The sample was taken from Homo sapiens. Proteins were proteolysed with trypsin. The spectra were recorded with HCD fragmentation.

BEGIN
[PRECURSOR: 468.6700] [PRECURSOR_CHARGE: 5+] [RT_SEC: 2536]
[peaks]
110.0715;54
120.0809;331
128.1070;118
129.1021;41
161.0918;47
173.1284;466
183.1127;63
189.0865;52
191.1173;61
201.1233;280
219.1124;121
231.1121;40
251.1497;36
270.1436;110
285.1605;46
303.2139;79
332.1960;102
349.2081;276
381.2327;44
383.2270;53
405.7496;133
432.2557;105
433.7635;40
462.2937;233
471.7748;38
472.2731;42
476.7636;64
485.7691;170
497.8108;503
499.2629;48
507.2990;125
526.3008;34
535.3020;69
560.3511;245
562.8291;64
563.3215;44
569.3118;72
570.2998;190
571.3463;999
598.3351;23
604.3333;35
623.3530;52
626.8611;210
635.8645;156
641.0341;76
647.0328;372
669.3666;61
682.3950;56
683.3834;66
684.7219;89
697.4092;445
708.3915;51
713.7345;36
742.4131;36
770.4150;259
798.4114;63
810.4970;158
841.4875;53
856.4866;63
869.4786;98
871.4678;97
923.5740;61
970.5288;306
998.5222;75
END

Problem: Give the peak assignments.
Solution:
m/z 571.3463: y9++
m/z 497.8108: y8++
m/z 173.1284: a2+
m/z 697.4092: y5+
m/z 647.0328: y16+++
m/z 120.0809: Imm-F
m/z 970.5288: b9+
m/z 201.1233: b2+
m/z 349.2081: y5++
m/z 560.3511: y4+
m/z 462.2937: y7++
m/z 626.8611: y10-H2O++
m/z 485.7691: b9++
m/z 810.4970: y6+
m/z 635.8645: y10++
m/z 405.7496: y6++
m/z 219.1124: int. FA
m/z 270.1436: b3-H2O+
m/z 432.2557: y3+
m/z 332.1960: int. FAL
m/z 684.7219: y17+++
m/z 303.2139: y2+
m/z 535.3020: b10++
m/z 476.7636: b9-H2O++
m/z 562.8291: y9-NH3++
m/z 183.1127: b2-H2O+
m/z 856.4866: b8+
m/z 191.1173: int. FA-CO
m/z 923.5740: y7+
m/z 110.0715: Imm-H
m/z 383.2270: b4-H2O+
m/z 623.3530: y15+++
m/z 189.0865: int. TS
m/z 499.2629: int. DRLN
m/z 161.0918: int. TS-CO
m/z 381.2327: y9+++
m/z 472.2731: b5+
m/z 129.1021: y1-H2O+
m/z 713.7345: y18+++
m/z 251.1497: int. IH
m/z 526.3008: b10-H2O++

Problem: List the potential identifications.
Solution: VTSIADRLNVEFALIHKERK
Estimated confidence: 99%

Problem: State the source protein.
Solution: Ribose-phosphate pyrophosphokinase 2 (PRPS2, P11908), residues 178 to 197.

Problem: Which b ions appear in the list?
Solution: b2, b5, b8, b9 and b10.

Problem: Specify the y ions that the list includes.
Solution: y2, y3, y4, y5, y6, y7, y8, y9, y10, y15, y16, y17 and y18.